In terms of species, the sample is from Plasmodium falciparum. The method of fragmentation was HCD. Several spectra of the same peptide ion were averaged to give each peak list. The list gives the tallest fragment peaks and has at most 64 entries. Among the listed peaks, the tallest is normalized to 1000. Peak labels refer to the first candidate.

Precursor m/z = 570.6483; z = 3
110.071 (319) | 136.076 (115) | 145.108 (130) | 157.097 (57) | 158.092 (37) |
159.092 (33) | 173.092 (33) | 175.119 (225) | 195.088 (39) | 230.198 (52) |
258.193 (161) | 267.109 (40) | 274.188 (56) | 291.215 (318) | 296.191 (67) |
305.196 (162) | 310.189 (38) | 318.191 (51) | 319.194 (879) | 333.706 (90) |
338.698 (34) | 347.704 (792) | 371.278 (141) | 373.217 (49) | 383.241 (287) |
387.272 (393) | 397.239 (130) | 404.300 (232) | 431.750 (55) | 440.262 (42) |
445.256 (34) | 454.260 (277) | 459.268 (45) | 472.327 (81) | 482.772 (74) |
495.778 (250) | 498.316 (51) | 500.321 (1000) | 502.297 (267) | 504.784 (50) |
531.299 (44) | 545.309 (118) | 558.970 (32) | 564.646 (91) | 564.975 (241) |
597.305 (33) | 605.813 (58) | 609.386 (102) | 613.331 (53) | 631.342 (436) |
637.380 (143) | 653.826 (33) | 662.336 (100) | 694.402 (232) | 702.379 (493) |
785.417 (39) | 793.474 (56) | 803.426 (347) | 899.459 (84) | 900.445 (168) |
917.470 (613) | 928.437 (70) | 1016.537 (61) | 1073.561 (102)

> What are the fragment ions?
* 110.071 = H immonium
* 145.108 = intact tag
* 157.097 = int. GV
* 158.092 = y1-NH3
* 173.092 = int. TA
* 175.119 = y1
* 195.088 = int. HG
* 230.198 = a1
* 258.193 = b1
* 267.109 = int. EH
* 274.188 = y2
* 310.189 = b4-H2O(2+)
* 319.194 = b4(2+)
* 338.698 = b5-H2O(2+)
* 347.704 = b5(2+)
* 371.278 = b2
* 387.272 = y3
* 397.239 = b6(2+)
* 445.256 = b7-H2O(2+)
* 454.260 = b7(2+)
* 472.327 = a3
* 495.778 = b8-H2O(2+)
* 500.321 = b3
* 502.297 = y4
* 504.784 = b8(2+)
* 531.299 = b9-H2O(2+)
* 564.646 = parent-H2O(3+)
* 564.975 = parent-NH3(3+)
* 597.305 = y11-NH3(2+)
* 605.813 = y11(2+)
* 609.386 = a4
* 613.331 = y5-H2O
* 631.342 = y5
* 637.380 = b4
* 653.826 = b11-NH3(2+)
* 662.336 = b11(2+)
* 694.402 = b5
* 702.379 = y6
* 785.417 = y7-H2O
* 793.474 = b6
* 803.426 = y7
* 899.459 = y8-H2O
* 900.445 = y8-NH3
* 917.470 = y8
* 1016.537 = y9
* 1073.561 = y10

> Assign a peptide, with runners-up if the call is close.
[iTRAQ4plex]-LIEHGVNTAEDLVR
Match confidence: confident